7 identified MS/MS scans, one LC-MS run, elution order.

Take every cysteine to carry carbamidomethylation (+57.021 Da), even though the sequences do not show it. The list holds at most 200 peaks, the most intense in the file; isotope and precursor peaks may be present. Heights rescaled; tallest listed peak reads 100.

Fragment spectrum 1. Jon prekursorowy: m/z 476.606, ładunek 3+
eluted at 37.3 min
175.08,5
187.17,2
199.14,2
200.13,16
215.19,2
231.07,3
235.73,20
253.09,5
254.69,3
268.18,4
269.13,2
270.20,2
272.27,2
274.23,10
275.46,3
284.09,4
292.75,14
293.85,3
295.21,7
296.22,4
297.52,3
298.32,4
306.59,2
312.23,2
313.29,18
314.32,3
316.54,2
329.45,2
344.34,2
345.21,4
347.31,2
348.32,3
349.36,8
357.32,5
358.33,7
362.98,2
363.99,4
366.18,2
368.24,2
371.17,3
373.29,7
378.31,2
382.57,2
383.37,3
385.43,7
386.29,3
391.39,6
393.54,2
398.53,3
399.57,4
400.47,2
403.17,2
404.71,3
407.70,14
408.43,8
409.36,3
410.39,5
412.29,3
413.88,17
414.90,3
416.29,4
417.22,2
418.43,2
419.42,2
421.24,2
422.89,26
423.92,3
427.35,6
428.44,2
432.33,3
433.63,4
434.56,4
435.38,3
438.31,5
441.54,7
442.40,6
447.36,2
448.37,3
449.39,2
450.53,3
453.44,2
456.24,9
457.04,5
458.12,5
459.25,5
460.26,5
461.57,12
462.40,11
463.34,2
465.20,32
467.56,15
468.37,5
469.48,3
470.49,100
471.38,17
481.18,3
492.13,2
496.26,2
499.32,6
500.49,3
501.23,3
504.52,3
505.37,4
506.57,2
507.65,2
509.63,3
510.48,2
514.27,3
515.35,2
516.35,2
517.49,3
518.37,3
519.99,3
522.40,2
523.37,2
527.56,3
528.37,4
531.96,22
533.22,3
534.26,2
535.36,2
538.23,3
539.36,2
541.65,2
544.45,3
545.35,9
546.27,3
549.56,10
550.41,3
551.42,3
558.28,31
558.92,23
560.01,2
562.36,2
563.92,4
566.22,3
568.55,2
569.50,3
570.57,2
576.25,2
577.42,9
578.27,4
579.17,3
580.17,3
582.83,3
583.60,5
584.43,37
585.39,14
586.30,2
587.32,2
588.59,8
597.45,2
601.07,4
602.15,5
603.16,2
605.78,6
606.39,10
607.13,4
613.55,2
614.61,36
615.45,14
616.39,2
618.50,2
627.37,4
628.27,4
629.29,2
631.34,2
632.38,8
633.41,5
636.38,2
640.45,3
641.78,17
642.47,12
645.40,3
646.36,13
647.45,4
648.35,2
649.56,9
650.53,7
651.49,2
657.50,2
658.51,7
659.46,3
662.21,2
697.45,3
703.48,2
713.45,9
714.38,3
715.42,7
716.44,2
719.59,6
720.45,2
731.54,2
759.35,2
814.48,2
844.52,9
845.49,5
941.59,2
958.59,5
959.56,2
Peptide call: AKLPGFTENPVVR, 0.99
Elemental formula: C65H106N18O18
Theoretical neutral mass: 1426.7932 Da
Intensity explained: 39%
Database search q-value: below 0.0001
Matched peaks: 274.23 (y2) | 470.49 (y4) | 235.73 (y4^2) | 584.43 (y5) | 292.75 (y5^2) | 713.45 (y6) | 407.70 (y7^2) | 558.28 (y10^2) | 200.13 (b2) | 313.29 (b3) | 410.39 (b4) | 467.56 (b5) | 614.61 (b6) | 844.52 (b8) | 422.89 (b8^2) | 958.59 (b9) | 549.56 (y10-H2O^2) | 413.88 (b8-H2O^2) | 468.37 (b5+i) | 471.38 (y4+i) | 585.39 (y5+i) | 615.45 (b6+i) | 714.38 (y6+i) | 845.49 (b8+i) | 959.56 (b9+i)

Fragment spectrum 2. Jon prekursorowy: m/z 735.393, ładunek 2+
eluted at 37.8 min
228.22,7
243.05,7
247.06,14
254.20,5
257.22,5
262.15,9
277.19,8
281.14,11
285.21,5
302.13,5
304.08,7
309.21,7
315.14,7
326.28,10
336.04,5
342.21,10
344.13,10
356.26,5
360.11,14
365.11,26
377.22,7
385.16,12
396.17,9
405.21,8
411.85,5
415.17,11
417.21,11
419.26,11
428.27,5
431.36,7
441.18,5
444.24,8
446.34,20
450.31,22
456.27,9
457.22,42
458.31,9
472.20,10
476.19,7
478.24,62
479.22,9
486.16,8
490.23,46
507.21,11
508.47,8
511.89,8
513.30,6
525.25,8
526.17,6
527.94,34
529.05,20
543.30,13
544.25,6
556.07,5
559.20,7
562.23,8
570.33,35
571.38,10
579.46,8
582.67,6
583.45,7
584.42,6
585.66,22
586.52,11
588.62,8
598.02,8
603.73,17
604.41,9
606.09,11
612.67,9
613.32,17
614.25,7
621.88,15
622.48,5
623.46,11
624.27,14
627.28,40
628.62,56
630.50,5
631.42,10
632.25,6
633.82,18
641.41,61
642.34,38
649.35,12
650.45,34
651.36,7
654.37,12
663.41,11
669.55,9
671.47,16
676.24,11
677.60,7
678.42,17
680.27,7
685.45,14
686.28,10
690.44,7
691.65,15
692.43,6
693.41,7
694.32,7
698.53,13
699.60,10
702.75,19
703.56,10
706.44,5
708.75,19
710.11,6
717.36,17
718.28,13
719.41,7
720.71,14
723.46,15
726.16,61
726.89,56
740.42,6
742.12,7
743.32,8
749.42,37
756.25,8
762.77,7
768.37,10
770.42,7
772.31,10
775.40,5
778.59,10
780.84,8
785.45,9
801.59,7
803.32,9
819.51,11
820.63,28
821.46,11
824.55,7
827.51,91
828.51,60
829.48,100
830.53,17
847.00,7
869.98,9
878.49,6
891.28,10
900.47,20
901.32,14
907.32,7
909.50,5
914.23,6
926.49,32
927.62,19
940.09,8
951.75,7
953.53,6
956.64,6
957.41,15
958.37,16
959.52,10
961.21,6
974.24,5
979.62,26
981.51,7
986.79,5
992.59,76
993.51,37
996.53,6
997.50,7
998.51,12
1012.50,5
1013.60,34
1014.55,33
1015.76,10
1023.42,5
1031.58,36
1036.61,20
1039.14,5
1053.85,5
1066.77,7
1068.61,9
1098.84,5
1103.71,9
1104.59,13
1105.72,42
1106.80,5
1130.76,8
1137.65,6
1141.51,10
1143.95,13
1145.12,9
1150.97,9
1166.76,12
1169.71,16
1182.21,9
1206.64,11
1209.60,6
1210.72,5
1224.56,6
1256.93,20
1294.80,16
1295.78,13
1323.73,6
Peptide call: GIGHLYGSDLPVGGK, 0.99
Elemental formula: C66H104N18O20
Theoretical neutral mass: 1468.7674 Da
Intensity explained: 29%
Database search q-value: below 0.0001
Matched peaks: 360.11 (y4) | 457.22 (y5) | 570.33 (y6) | 685.45 (y7) | 772.31 (y8) | 829.48 (y9) | 992.59 (y10) | 1105.72 (y11) | 650.45 (y13^2) | 228.22 (b3) | 365.11 (b4) | 478.24 (b5) | 641.41 (b6) | 698.53 (b7) | 785.45 (b8) | 900.47 (b9) | 1013.60 (b10) | 1209.60 (b12) | 1323.73 (b14) | 342.21 (y4-H2O) | 623.46 (b6-H2O) | 450.31 (a5) | 726.16 (precursor-H2O^2) | 458.31 (y5+i) | 479.22 (b5+i) | 571.38 (y6+i) | 830.53 (y9+i) | 901.32 (b9+i) | 993.51 (y10+i) | 1106.80 (y11+i) | 1210.72 (b12+i)

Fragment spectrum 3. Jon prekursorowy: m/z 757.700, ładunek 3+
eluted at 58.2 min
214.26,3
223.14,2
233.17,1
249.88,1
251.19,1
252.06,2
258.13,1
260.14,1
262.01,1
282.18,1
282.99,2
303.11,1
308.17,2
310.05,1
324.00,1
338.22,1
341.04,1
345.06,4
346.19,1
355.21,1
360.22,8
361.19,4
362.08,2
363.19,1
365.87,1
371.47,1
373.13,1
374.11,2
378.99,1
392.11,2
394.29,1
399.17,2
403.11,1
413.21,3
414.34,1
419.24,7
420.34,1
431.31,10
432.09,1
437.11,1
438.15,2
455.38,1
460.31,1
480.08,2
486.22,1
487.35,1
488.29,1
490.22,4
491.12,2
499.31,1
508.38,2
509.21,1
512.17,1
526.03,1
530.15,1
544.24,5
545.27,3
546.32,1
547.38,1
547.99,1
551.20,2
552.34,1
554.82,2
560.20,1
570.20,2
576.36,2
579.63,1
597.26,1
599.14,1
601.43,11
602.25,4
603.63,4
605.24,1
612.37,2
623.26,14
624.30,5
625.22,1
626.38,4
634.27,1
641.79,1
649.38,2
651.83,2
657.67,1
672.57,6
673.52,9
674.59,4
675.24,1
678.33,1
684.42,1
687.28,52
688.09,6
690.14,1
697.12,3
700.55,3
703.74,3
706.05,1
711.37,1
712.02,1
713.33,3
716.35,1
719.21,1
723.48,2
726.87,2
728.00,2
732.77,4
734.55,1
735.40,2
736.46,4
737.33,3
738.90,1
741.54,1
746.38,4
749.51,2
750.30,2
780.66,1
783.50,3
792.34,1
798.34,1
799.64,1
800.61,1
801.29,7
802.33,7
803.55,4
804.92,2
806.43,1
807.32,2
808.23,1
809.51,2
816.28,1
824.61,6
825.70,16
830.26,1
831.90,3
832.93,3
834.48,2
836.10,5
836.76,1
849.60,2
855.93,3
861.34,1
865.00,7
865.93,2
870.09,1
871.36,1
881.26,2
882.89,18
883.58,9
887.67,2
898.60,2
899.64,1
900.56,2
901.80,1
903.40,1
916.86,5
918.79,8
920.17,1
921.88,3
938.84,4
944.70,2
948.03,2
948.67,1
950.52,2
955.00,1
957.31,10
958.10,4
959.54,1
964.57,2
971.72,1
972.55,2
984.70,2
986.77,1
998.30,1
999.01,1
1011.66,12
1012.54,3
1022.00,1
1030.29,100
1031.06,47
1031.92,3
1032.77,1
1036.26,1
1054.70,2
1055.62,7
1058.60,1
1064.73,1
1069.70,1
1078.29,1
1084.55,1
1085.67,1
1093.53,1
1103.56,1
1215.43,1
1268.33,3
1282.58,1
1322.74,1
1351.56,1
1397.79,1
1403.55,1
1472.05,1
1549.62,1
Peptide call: YSWADPETVHNAVEAGIAGGAR, 0.99
Elemental formula: C99H147N29O33
Theoretical neutral mass: 2270.0716 Da
Intensity explained: 17%
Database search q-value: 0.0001
Matched peaks: 360.22 (y4) | 431.31 (y5) | 544.24 (y6) | 601.43 (y7) | 672.57 (y8) | 882.89 (y18^2) | 1054.70 (y21^2) | 623.26 (b5) | 836.10 (b15^2) | 413.21 (y5-H2O) | 783.50 (y9-H2O) | 883.58 (y10-NH3) | 419.24 (b3-H2O) | 490.22 (b4-H2O) | 414.34 (y5-H2O+i) | 420.34 (b3-H2O+i) | 491.12 (b4-H2O+i) | 602.25 (y7+i) | 624.30 (b5+i)

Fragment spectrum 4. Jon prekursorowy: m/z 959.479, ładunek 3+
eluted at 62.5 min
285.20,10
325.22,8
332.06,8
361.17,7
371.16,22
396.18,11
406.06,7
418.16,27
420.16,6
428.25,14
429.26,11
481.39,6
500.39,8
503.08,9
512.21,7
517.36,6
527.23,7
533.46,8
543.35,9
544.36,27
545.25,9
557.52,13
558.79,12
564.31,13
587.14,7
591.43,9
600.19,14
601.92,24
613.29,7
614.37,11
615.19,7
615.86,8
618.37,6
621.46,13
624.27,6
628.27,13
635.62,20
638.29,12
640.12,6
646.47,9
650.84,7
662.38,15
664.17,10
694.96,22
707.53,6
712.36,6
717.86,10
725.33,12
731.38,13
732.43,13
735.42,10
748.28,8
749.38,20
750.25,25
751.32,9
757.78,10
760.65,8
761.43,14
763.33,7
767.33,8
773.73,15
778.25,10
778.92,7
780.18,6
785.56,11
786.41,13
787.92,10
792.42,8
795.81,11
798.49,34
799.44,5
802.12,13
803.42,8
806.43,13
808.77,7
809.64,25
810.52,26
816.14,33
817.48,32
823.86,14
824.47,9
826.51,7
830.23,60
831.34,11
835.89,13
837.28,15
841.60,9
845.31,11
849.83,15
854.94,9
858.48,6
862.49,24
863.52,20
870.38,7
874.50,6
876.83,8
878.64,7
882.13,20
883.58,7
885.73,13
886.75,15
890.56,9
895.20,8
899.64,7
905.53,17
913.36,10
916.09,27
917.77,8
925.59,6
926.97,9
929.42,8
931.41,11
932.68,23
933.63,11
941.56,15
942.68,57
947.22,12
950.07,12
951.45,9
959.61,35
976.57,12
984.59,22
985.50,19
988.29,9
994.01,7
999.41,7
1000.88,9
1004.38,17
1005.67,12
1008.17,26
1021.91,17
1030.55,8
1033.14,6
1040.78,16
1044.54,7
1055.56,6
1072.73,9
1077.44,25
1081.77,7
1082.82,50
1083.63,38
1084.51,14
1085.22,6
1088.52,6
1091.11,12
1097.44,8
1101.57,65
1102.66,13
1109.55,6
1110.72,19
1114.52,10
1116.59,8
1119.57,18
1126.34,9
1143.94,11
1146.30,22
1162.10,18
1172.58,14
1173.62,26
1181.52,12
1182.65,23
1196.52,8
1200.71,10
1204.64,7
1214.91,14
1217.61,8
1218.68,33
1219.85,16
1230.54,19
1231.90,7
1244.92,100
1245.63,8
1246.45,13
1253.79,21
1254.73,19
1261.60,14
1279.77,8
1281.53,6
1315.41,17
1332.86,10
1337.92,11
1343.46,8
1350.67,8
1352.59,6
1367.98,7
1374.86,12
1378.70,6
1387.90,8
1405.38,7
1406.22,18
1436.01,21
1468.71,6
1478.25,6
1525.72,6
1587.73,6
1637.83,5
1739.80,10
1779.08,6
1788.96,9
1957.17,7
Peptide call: AMSVPVQPVHGDFHLGQTLLTDDGWR, 0.99
Elemental formula: C128H194N36O38S
Theoretical neutral mass: 2875.4075 Da
Intensity explained: 22%
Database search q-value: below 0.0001
Matched peaks: 361.17 (y2) | 418.16 (y3) | 749.38 (y6) | 862.49 (y7) | 1204.64 (y10) | 1261.60 (y11) | 1374.86 (y12) | 830.23 (y14^2) | 916.09 (y16^2) | 984.59 (y17^2) | 1082.82 (y19^2) | 1244.92 (y22^2) | 1337.92 (y24^2) | 810.52 (b8) | 1218.68 (b12) | 808.77 (b15^2) | 837.28 (b16^2) | 951.45 (b18^2) | 1008.17 (b19^2) | 1172.58 (b22^2) | 731.38 (y6-H2O) | 1200.71 (b12-H2O) | 942.68 (b18-H2O^2) | 1219.85 (b12+i)

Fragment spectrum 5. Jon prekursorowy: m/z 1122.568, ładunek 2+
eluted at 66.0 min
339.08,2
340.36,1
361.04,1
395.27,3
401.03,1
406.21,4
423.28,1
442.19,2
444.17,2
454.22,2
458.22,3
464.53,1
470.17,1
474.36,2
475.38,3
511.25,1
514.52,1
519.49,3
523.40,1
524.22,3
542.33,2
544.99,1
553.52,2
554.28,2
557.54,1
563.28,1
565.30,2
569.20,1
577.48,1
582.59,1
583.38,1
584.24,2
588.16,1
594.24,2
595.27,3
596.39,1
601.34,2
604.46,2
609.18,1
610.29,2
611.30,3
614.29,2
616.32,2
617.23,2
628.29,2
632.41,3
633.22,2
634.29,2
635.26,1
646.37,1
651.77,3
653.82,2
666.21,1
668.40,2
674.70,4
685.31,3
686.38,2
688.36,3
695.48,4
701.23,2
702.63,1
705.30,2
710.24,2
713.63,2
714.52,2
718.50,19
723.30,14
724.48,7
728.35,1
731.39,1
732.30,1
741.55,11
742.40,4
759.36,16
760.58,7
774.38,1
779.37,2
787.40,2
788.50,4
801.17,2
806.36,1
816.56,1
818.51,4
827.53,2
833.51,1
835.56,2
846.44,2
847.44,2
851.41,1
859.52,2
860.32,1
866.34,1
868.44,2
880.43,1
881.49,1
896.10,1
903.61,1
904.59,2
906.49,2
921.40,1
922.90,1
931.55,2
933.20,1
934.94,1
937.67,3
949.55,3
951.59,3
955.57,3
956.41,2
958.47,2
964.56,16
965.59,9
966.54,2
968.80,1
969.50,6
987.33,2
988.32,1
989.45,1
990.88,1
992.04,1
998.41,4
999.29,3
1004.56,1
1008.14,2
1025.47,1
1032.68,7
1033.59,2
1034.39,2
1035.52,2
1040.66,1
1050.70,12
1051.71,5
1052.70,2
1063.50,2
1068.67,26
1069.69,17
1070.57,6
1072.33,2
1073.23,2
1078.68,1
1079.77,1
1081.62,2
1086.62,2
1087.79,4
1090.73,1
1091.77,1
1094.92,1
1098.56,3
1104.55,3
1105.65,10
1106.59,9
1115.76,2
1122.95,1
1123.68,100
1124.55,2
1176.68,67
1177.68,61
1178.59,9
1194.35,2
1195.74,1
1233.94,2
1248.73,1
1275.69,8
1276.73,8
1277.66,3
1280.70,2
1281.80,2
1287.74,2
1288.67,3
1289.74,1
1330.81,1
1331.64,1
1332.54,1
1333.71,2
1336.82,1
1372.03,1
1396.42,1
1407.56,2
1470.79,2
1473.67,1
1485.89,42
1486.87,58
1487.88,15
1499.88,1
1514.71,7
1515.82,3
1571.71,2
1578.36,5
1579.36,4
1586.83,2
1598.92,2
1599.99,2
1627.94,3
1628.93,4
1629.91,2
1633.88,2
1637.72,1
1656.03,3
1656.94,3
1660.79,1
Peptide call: EAAESTGLPLVPDPGGAAFYGPK, 0.90
Elemental formula: C102H154N24O33
Theoretical neutral mass: 2243.1110 Da
Intensity explained: 37%
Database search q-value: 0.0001
Matched peaks: 611.30 (y5) | 964.56 (y10) | 1176.68 (y12) | 1275.69 (y13) | 1485.89 (y15) | 1598.92 (y16) | 1656.03 (y17) | 646.37 (b7) | 759.36 (b8) | 969.50 (b10) | 1068.67 (b11) | 1280.70 (b13) | 1633.88 (b18) | 470.17 (b5-H2O) | 628.29 (b7-H2O) | 741.55 (b8-H2O) | 951.59 (b10-H2O) | 1050.70 (b11-H2O) | 731.39 (a8) | 742.40 (b8-H2O+i) | 965.59 (y10+i) | 1051.71 (b11-H2O+i) | 1069.69 (b11+i) | 1177.68 (y12+i) | 1276.73 (y13+i) | 1281.80 (b13+i) | 1599.99 (y16+i) | 1656.94 (y17+i)

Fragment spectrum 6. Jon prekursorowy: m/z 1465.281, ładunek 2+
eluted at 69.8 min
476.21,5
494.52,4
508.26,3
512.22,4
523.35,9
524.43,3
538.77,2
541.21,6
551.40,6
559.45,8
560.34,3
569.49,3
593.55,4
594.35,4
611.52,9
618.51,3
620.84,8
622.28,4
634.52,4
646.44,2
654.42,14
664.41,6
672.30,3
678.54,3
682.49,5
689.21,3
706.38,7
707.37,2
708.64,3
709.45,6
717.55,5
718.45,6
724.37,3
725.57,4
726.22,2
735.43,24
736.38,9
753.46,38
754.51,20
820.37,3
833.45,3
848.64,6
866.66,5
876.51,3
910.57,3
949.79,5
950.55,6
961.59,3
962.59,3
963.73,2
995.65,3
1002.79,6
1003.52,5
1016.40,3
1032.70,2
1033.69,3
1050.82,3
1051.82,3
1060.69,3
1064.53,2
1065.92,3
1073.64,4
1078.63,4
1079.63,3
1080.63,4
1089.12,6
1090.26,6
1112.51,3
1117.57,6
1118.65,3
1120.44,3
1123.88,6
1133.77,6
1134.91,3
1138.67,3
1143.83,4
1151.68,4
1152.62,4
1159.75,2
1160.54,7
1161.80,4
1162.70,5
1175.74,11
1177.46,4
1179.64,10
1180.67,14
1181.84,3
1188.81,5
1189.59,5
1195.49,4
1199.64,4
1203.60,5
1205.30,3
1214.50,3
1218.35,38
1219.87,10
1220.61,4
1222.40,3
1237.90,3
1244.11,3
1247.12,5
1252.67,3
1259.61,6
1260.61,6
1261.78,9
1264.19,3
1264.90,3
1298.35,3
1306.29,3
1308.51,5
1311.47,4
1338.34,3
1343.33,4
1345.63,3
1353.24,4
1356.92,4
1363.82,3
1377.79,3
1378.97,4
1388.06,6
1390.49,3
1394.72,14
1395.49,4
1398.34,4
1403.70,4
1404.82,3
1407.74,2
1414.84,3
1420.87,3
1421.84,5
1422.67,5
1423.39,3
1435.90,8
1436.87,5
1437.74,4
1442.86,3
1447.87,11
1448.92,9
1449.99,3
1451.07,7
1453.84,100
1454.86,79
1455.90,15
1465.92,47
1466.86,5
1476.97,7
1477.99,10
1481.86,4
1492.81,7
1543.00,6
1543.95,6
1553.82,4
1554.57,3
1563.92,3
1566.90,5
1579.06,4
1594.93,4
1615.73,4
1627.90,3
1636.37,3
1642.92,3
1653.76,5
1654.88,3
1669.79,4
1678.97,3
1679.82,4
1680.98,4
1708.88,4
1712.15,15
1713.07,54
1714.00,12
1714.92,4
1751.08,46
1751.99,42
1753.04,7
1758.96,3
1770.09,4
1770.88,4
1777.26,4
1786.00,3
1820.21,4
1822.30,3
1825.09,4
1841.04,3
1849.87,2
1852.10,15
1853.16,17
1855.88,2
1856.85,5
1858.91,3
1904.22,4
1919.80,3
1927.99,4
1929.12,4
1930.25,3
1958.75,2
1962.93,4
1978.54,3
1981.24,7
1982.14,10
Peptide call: AAPSTILVPVETPSIPPAADEQSVAAELR, 0.99
Elemental formula: C129H213N33O44
Theoretical neutral mass: 2928.5444 Da
Intensity explained: 37%
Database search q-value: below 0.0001
Matched peaks: 559.45 (y5) | 1117.57 (y10) | 1259.61 (y12) | 1453.84 (y14) | 1566.90 (y15) | 1751.08 (y17) | 1852.10 (y18) | 1394.72 (y27^2) | 654.42 (b7) | 753.46 (b8) | 1078.63 (b11) | 1179.64 (b12) | 1363.82 (b14) | 1476.97 (b15) | 1435.90 (y14-H2O) | 523.35 (b6-H2O) | 735.43 (b8-H2O) | 1060.69 (b11-H2O) | 1161.80 (b12-H2O) | 1151.68 (a12) | 524.43 (b6-H2O+i) | 560.34 (y5+i) | 736.38 (b8-H2O+i) | 754.51 (b8+i) | 1079.63 (b11+i) | 1118.65 (y10+i) | 1260.61 (y12+i) | 1436.87 (y14-H2O+i) | 1454.86 (y14+i) | 1751.99 (y17+i) | 1853.16 (y18+i)

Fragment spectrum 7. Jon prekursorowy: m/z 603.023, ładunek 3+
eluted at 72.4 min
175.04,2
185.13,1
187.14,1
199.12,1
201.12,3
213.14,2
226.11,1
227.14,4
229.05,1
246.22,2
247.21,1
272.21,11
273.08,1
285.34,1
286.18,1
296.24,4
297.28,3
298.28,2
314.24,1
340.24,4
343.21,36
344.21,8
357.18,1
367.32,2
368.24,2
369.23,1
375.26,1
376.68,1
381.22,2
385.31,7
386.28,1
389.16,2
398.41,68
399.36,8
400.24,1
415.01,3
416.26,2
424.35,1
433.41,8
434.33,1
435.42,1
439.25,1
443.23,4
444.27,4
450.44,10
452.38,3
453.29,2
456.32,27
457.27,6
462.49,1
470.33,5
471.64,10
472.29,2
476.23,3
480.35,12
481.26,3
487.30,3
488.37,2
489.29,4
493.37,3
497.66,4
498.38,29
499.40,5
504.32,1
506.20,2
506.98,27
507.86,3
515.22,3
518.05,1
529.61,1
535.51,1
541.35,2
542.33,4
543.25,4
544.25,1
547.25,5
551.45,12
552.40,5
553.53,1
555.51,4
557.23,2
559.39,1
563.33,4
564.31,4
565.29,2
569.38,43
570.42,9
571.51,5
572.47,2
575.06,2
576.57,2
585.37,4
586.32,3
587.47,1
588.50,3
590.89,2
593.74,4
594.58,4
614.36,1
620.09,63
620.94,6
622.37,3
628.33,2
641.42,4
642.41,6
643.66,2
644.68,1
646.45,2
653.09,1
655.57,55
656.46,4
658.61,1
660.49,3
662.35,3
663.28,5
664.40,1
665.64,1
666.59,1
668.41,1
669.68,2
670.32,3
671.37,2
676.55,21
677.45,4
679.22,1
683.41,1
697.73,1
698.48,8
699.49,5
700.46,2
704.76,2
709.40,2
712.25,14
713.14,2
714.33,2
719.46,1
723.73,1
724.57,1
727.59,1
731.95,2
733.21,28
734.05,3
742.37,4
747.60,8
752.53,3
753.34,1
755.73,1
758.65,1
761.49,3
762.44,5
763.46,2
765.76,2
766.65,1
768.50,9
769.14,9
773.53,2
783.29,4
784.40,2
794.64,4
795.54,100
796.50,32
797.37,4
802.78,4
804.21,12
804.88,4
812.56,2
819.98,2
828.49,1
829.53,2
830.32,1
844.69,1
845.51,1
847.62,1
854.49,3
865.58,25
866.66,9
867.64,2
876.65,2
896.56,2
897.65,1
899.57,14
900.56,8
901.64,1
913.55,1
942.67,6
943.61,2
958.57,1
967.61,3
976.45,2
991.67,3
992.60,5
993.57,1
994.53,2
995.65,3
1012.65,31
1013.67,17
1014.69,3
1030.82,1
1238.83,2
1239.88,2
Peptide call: VTLALAPQAFPELIAPR, 0.98
Elemental formula: C85H139N21O22
Theoretical neutral mass: 1806.0404 Da
Intensity explained: 57%
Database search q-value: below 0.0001
Matched peaks: 272.21 (y2) | 343.21 (y3) | 456.32 (y4) | 698.48 (y6) | 795.54 (y7) | 942.67 (y8) | 471.64 (y8^2) | 655.57 (y12^2) | 712.25 (y13^2) | 747.60 (y14^2) | 804.21 (y15^2) | 854.49 (y16^2) | 201.12 (b2) | 385.31 (b4) | 498.38 (b5) | 865.58 (b9) | 433.41 (b9^2) | 1012.65 (b10) | 506.98 (b10^2) | 676.55 (b13^2) | 733.21 (b14^2) | 768.50 (b15^2) | 296.24 (b3-H2O) | 480.35 (b5-H2O) | 551.45 (y5-H2O or b6-H2O) | 569.38 (y5 or b6) | 620.09 (y11^2 or b12^2) | 386.28 (b4+i) | 457.27 (y4+i) | 481.26 (b5-H2O+i) | 499.40 (b5+i) | 699.49 (y6+i) | 796.50 (y7+i) | 866.66 (b9+i) | 943.61 (y8+i)

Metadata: The sample was prepared from Cutibacterium granulosum DSM 20700. Protease for the digest: trypsin. Run on Orbitrap Fusion Lumos, fragmented with CID. Expect fragment mass errors of up to 0.5 m/z.